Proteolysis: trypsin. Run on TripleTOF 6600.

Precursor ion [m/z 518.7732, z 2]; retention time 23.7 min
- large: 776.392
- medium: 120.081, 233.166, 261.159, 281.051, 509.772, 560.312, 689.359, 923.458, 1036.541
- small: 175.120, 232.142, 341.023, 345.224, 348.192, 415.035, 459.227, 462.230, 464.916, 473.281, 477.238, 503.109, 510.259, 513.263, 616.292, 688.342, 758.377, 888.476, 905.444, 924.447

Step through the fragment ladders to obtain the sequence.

For precursor m/z 518.7732 and charge 2+: neutral mass 1035.532 Da.

Series: y; read from: C-terminus; start: water plus a proton (19.018):
y1 175.120: +156.102 = R
y2 232.142: +57.022 = G
y3 345.224: +113.082 = L/I
y4 473.281: +128.057 = Q
y5 560.312: +87.031 = S
y6 689.359: +129.047 = E
y7 776.392: +87.033 = S
y8 923.458: +147.066 = F
Last y ion to MH+: 113.08 = L/I

b fragments, read from the N-terminus, starting with one proton (1.007):
b2 261.159: +260.152 = a gap consistent with F + L/I
b3 348.192: +87.033 = S
b4 477.238: +129.046 = E

The peptide assignment is IFSESQIGR, for which the calculated mass is 1035.535 Da. These steps cannot tell L from I.

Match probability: 99%
Fragment ions: 175.120 = y1 +R; 232.142 = y2 +G; 345.224 = y3 +I; 473.281 = y4 +Q; 560.312 = y5 +S; 689.359 = y6 +E; 776.392 = y7 +S; 923.458 = y8 +F; 462.230 = y8²⁺; 261.159 = b2 +IF; 348.192 = b3 +S; 477.238 = b4 +E; 758.377 = y7-H2O; 905.444 = y8-H2O; 459.227 = b4-H2O; 233.166 = a2; 509.772 = p-H2O²⁺; 510.259 = p-NH3²⁺; 1036.541 = p; 120.081 = imm. F